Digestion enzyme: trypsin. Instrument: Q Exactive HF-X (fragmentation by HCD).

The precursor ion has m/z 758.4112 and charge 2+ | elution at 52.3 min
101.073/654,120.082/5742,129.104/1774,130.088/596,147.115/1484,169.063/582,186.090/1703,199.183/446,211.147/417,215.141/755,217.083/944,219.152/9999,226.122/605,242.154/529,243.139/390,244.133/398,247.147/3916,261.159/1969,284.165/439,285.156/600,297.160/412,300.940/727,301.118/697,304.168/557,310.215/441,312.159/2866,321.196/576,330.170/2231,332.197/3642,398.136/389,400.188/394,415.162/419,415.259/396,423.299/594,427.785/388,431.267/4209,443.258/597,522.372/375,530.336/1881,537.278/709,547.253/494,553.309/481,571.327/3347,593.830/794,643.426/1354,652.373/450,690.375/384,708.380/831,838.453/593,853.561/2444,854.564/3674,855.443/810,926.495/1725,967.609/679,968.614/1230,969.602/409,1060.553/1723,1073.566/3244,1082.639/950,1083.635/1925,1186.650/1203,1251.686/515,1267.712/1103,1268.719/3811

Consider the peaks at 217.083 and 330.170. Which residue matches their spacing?
The gap comes to 113.087. The residue that fits is leucine or isoleucine (L/I), residue mass 113.084.

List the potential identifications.
N(deam)TIIFAFHPQAQK (confident, 98%)

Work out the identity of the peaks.
mz,ion
101.073,Q immonium
120.082,F immonium
129.104,y1-H2O
130.088,y1-NH3
147.115,y1
217.083,b2
297.160,int(PQA)
312.159,b3-H2O
330.170,b3
415.259,a4
443.258,b4
571.327,y5
593.830,y10(2+)
708.380,y6
926.495,y8
1073.566,y9
1186.650,y10

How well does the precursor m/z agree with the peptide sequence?
We calculate m/z 758.4014, so the error is +13.0 ppm.